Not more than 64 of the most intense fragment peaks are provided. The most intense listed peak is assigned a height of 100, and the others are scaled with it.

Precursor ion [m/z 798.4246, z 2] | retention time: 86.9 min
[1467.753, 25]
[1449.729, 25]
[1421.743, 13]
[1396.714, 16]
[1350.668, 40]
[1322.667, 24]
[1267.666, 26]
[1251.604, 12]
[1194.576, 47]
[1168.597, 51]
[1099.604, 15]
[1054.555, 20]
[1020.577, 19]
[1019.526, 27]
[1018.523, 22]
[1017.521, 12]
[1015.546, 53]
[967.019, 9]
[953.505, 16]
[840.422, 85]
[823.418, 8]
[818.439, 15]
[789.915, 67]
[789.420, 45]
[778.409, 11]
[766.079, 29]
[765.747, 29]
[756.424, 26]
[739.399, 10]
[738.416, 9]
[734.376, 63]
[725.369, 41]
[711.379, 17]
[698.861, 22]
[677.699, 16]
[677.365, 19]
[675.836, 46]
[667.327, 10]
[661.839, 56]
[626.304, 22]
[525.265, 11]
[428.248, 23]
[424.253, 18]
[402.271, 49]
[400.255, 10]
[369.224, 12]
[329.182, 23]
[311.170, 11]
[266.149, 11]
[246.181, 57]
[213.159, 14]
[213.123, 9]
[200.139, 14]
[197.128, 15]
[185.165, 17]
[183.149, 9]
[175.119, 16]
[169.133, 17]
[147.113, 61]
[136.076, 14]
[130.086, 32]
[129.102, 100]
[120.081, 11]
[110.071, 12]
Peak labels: imm F 120.081, y1-H2O 129.102, y1-NH3 130.086, y1 147.113, b2 200.139, y2 246.181, b3-H2O 311.170, b3 329.182, a4 400.255, y4 402.271, b4 428.248, b5-NH3 525.265, b12 2+ 626.304, b13-NH3 2+ 667.327, b13 2+ 675.836, y13 2+ 698.861, b14 2+ 725.369, y14 2+ 734.376, b7-H2O 738.416, b7-NH3 739.399, b7 756.424, parent-H2O 2+ 789.420, parent-NH3 2+ 789.915, y8 840.422, y9 953.505, y10 1054.555, y11 1168.597, b11 1194.576, b12 1251.604, y12 1267.666, a13 1322.667, b13 1350.668, y13 1396.714, a14 1421.743, b14 1449.729, y14 1467.753
Leading candidate: KAEVNTIPGFDGVVK with a sodium ion in place of a proton (+21.982 Da) (unlocalised)
Confidence: 0.90
Neutral mass: 1594.835 Da

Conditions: Species listed for the study: Homo sapiens and Mus musculus. The proteins underwent trypsin digestion. Instrument: Q Exactive.